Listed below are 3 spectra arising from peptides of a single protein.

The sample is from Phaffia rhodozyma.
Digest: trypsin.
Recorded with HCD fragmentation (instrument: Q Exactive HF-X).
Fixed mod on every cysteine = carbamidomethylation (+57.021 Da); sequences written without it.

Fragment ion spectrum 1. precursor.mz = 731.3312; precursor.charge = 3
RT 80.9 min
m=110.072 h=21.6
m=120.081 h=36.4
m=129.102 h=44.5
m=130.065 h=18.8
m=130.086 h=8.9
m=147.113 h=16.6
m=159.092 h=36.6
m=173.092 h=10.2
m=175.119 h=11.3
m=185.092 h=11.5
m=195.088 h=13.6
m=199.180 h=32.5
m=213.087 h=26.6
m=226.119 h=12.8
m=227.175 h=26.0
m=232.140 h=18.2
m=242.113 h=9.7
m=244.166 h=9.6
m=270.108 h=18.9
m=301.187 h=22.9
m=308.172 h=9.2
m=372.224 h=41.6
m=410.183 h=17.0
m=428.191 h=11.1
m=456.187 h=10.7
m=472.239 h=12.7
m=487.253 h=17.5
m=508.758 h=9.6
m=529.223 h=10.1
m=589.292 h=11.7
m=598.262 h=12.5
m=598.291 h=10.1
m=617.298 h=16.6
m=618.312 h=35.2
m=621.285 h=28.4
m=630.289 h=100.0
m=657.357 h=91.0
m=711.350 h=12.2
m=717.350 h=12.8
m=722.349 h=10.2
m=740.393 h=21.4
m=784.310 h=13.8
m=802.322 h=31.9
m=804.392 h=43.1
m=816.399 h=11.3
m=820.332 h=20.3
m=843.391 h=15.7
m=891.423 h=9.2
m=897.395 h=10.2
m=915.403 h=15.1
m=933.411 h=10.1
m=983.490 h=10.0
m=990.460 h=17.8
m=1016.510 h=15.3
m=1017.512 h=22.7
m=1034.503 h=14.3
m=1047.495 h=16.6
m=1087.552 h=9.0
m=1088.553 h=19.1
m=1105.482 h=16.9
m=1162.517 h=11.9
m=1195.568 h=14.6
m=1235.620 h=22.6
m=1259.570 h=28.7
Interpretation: TGTATDSEGIPDGWM[Oxidation]GLDAGPK [99%]
Ion assignments:
- 147.113: y1
- 244.166: y2
- 301.187: y3
- 372.224: y4
- 487.253: y5
- 657.357: y7
- 804.392: y8
- 1047.495: y10
- 1162.517: y11
- 1259.570: y12
- 630.289: y12++
- 820.332: b9
- 933.411: b10
- 129.102: y1-H2O
- 130.086: y1-NH3
- 740.393: y8-CH4SO
- 983.490: y10-CH4SO
- 1195.568: y12-CH4SO
- 598.291: y12-CH4SO++
- 621.285: y12-H2O++
- 242.113: b3-H2O
- 529.223: b6-H2O
- 802.322: b9-H2O
- 915.403: b10-H2O
- 173.092: int TA
- 185.092: int PD-CO
- 213.087: int PD
- 226.119: int AGP
- 270.108: int PDG
- 456.187: int PDGW
- 159.092: immonium W

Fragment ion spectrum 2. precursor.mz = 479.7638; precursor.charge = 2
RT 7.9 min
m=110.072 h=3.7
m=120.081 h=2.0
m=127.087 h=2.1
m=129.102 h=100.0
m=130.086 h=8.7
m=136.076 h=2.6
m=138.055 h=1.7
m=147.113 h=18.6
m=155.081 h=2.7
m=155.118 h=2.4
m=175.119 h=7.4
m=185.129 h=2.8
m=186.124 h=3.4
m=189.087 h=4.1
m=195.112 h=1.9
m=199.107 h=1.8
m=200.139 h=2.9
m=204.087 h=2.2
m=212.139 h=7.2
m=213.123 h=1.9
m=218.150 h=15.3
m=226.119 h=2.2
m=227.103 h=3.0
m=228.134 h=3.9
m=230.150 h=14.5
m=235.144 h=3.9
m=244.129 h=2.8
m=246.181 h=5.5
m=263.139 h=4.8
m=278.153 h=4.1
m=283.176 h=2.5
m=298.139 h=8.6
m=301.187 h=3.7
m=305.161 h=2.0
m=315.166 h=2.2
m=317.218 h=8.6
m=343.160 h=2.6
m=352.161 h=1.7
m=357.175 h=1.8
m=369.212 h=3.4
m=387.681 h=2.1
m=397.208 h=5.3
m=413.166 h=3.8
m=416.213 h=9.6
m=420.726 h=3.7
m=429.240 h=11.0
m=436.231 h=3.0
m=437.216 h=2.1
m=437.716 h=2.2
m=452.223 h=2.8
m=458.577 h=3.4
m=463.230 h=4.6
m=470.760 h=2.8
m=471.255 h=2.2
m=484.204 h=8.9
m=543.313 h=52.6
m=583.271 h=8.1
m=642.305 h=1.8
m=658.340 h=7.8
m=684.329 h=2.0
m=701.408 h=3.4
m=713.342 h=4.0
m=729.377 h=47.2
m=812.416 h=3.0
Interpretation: TKADPEAVK [99%]
Ion assignments:
- 147.113: y1
- 246.181: y2
- 317.218: y3
- 543.313: y5
- 658.340: y6
- 729.377: y7
- 429.240: y8++
- 230.150: b2
- 301.187: b3
- 416.213: b4
- 642.305: b6
- 713.342: b7
- 357.175: b7++
- 812.416: b8
- 129.102: y1-H2O
- 130.086: y1-NH3
- 420.726: y8-NH3++
- 212.139: b2-H2O
- 213.123: b2-NH3
- 283.176: b3-H2O
- 470.760: precursor-H2O++
- 199.107: int PE-CO
- 200.139: int KA
- 227.103: int PE
- 298.139: int PEA
- 315.166: int KAD
- 397.208: int PEAV
- 413.166: int ADPE

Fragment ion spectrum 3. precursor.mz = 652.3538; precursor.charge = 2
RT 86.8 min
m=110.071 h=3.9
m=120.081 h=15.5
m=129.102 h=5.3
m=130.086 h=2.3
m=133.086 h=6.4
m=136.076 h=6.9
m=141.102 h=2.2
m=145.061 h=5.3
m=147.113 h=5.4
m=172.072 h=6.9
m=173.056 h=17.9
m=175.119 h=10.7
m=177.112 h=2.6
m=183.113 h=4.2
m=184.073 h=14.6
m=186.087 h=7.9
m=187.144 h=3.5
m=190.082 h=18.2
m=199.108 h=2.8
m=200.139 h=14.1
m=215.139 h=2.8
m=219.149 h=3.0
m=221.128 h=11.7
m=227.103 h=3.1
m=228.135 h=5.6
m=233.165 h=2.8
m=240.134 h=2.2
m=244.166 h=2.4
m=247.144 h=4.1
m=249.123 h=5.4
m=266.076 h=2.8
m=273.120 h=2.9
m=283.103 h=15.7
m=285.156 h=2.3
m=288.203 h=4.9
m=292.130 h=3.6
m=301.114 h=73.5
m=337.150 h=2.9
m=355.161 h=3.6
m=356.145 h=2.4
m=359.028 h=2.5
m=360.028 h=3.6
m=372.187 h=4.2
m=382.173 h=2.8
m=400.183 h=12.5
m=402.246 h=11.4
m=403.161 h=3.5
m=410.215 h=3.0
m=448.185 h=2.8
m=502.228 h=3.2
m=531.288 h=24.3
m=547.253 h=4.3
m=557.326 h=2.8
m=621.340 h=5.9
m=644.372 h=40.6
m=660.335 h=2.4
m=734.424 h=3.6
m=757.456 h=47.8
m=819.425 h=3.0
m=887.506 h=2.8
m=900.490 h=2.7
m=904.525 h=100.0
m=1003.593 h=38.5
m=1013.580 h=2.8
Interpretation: DGQVFLLENLR [99%]
Ion assignments:
- 175.119: y1
- 288.203: y2
- 402.246: y3
- 531.288: y4
- 644.372: y5
- 757.456: y6
- 904.525: y7
- 1003.593: y8
- 173.056: b2
- 301.114: b3
- 400.183: b4
- 547.253: b5
- 660.335: b6
- 887.506: y7-NH3
- 557.326: y9-H2O++
- 283.103: b3-H2O
- 382.173: b4-H2O
- 145.061: a2
- 273.120: a3
- 372.187: a4
- 186.087: int GQ
- 200.139: int QV-CO
- 219.149: int VF-CO
- 228.135: int QV
- 247.144: int VF
- 285.156: int GQV
- 120.081: immonium F

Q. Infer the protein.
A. Phosphoglycerate kinase (A0A0F7SEK8).

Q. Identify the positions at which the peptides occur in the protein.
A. DGQVFLLENLR (114-124), TKADPEAVK (141-149), TGTATDSEGIPDGWMGLDAGPK (299-320).

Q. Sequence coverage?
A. That is 42 of 419 residues, so 10%.